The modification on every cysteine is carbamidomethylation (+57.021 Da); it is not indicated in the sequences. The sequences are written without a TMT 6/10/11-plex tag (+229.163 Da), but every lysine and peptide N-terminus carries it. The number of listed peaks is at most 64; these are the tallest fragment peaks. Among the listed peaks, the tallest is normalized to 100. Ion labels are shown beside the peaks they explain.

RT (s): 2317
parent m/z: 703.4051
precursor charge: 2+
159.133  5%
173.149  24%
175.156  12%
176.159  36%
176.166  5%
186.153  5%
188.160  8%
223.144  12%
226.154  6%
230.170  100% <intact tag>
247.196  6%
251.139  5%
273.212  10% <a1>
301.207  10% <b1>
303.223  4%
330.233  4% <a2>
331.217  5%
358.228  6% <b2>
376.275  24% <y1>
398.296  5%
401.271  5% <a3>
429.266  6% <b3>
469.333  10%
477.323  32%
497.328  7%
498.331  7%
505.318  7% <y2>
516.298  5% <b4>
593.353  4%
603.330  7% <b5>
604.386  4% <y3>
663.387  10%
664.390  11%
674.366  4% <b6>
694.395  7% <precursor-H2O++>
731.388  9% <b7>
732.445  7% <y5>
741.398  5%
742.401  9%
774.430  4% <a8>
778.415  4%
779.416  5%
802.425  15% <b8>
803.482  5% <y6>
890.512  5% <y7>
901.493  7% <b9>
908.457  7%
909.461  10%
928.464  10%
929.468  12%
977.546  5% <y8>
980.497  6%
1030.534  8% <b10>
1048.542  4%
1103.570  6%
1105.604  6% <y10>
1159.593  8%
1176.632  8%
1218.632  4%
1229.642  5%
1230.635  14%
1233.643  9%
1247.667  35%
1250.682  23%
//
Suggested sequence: AGASSAGAVEK
Conf.: 99%
Elemental formula: C54[13C]8H106N14[15N]2O20 | Calculated mass: 1404.7978 Da | Error: -1.6 ppm | Share of listed intensity explained: 40% | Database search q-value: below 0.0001 | Observed mass: 1404.796 Da | Stretches of unproven order: none

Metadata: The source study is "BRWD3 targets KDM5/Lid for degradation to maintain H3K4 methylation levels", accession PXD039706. This one is from Drosophila melanogaster. Sample conditions: material: embryos; time: 18-24 h after egg laying; extract: anti-HA immunoprecipitation; mixed conditions: BRWD3-HA IP and Oregon-R control IP, 3 replicates each. The peptides come from proteins digested with trypsin. Instrument: Orbitrap Fusion (fragmentation by HCD).